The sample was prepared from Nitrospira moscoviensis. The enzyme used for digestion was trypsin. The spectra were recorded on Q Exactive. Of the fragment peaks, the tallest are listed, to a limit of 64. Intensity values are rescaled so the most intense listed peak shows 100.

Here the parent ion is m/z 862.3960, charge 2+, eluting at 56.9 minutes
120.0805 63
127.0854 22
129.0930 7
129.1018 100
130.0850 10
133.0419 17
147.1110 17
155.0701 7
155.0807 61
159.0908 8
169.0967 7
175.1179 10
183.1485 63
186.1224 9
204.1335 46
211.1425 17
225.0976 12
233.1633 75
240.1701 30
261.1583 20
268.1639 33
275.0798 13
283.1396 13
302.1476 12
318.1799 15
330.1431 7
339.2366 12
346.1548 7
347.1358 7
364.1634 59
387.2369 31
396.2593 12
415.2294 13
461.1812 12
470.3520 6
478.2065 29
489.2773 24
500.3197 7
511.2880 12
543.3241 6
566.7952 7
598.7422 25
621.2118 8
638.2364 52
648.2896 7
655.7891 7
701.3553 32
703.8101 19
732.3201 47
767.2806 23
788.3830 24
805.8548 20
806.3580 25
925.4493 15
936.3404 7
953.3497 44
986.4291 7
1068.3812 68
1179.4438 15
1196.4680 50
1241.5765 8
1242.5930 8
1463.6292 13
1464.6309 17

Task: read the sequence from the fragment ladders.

Precursor m/z 862.3960 at 2+ works out to 1722.777 Da neutral mass.

The y series is read from the C-terminus and starts from water plus a proton (19.018):
y1 147.1110: +128.0932 = K
y2 204.1335: +57.0225 = G
y3 364.1634: +160.0299 = C(+57.02)
y4 478.2065: +114.0431 = N
y5 638.2364: +160.0299 = C(+57.02)
y6 767.2806: +129.0442 = E
y7 953.3497: +186.0691 = W
y8 1068.3812: +115.0315 = D
y9 1196.4680: +128.0868 = K
y 1463.6292: +267.1612 = a stretch that the mass alone does not identify
End of the y ladder to MH+: 260.16 = tentatively F + L/I, order unknown

The b ladder begins at 1.007 (a proton) and is read from the N-terminus:
b2 261.1583: +260.1510 = tentatively F + L/I, order unknown
b3 318.1799: +57.0216 = G
b4 415.2294: +97.0495 = P

The complement of y 1196.4680 lies 113.09 from b 415.2294: L/I

So far the sequence reads [260.1510]GPLKDWEC(+57.02)NC(+57.02)GK, with masses in place of the unread parts. L stands for leucine or isoleucine, which have the same mass.

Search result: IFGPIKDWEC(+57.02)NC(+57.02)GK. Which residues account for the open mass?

260.1510: IF, 260.152 by calculation
Peptide mass: 1722.786 Da (calculated).

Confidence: very high, 99%
What each peak is: 147.1110 y1 | 204.1335 y2 | 364.1634 y3 | 478.2065 y4 | 638.2364 y5 | 767.2806 y6 | 953.3497 y7 | 1068.3812 y8 | 1196.4680 y9 | 598.7422 y9^2 | 703.8101 y11^2 | 1463.6292 y12 | 732.3201 y12^2 | 805.8548 y13^2 | 261.1583 b2 | 318.1799 b3 | 415.2294 b4 | 129.1018 y1-H2O | 130.0850 y1-NH3 | 186.1224 y2-H2O | 346.1548 y3-H2O | 347.1358 y3-NH3 | 461.1812 y4-NH3 | 621.2118 y5-NH3 | 1179.4438 y9-NH3 | 233.1633 a2 | 387.2369 a4 | 127.0854 int GP-CO | 155.0807 int GP | 183.1485 int PI-CO | 211.1425 int PI | 268.1639 int GPI | 275.0798 int C(+57.02)N | 302.1476 int FGP | 339.2366 int PIK | 396.2593 int GPIK | 120.0805 F immonium | 133.0419 C(cam) immonium | 159.0908 W immonium | 806.3580 y13^2+i | 1464.6309 y12+i